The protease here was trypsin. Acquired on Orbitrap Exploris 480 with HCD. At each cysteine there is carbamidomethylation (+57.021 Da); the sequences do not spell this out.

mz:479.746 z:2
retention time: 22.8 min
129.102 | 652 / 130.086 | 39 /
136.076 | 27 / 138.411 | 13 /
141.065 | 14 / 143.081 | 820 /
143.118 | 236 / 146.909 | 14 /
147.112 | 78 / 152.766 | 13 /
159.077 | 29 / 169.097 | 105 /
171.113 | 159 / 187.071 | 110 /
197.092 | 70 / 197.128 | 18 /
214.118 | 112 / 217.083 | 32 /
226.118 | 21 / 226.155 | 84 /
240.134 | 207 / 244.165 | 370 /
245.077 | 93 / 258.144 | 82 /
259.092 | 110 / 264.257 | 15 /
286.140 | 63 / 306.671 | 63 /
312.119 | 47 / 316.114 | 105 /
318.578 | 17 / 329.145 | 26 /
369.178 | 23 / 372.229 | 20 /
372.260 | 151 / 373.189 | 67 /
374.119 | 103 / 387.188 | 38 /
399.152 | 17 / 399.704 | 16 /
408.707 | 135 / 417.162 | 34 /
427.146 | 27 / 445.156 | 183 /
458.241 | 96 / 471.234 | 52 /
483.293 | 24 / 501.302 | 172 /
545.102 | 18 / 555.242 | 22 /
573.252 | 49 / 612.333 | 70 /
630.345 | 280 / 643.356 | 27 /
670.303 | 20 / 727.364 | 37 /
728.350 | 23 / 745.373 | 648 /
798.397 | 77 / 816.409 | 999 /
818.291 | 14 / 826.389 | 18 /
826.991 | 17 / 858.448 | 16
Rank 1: (+43.01)-VADEEKPK
ID confidence: likely
Measured neutral mass: 957.477 Da
Peak annotations:
147.112 y1 +K
244.165 y2 +P
372.260 y3 +K
501.302 y4 +E
630.345 y5 +E
745.373 y6 +D
373.189 y6^2
816.409 y7 +A
408.707 y7^2
143.081 b1 +(+43.01)-V
214.118 b2 +A
329.145 b3 +D
129.102 y1-H2O
130.086 y1-NH3
226.155 y2-H2O
483.293 y4-H2O
612.333 y5-H2O
306.671 y5-H2O^2
727.364 y6-H2O
728.350 y6-NH3
798.397 y7-H2O
399.704 y7-H2O^2
471.234 prec-NH3^2
159.077 int(AD-CO)
187.071 int(AD)
217.083 int(DE-CO)
240.134 int(EK-H2O)
245.077 int(DE)
258.144 int(EK)
259.092 int(EE)
316.114 int(ADE)
369.178 int(EEK-H2O)
374.119 int(DEE)
387.188 int(EEK)
445.156 int(ADEE)